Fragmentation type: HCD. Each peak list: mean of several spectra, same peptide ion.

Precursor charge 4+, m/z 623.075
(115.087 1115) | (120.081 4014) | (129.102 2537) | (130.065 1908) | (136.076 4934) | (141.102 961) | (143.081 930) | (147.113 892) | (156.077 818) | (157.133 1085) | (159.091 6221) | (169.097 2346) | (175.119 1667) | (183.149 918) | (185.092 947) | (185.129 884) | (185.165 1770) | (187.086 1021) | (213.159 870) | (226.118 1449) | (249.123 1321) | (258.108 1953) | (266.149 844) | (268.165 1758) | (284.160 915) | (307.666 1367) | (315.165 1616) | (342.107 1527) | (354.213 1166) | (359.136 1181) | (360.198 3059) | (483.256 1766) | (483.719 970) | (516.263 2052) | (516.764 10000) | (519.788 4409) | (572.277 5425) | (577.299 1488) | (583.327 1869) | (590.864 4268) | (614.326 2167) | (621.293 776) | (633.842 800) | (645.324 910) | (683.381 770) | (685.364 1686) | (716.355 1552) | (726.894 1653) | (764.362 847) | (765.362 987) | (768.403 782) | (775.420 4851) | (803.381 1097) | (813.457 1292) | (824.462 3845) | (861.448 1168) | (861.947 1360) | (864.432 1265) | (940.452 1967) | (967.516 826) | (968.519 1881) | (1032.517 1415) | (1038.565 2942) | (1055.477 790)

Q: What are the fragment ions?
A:
m/z 175.12: y_1+
m/z 360.20: y_3+
m/z 572.28: y_5+
m/z 685.36: y_6+
m/z 813.46: y_7+
m/z 1038.57: y_9+
m/z 519.79: y_9++
m/z 577.30: y_10++
m/z 633.84: y_11++
m/z 683.38: y_12++
m/z 726.89: y_13++
m/z 775.42: y_14++
m/z 861.45: y_16++
m/z 315.17: b_3+
m/z 483.26: b_5+
m/z 768.40: b_7+
m/z 940.45: b_9+
m/z 266.15: int PSV-H2O
m/z 268.17: int PAV
m/z 284.16: int PSV
m/z 354.21: int PQK
m/z 359.14: int WGD
m/z 159.09: imm(W)
m/z 861.95: y_16++ 13C

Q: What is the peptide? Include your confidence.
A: KADPAVWGDPSVLDPQKLPDGQR
Assignment confidence: 0.99

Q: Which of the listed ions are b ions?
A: b3, b5, b7 and b9.

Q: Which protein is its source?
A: Protein YnjB (ynjB, P76223), residues 329 to 351.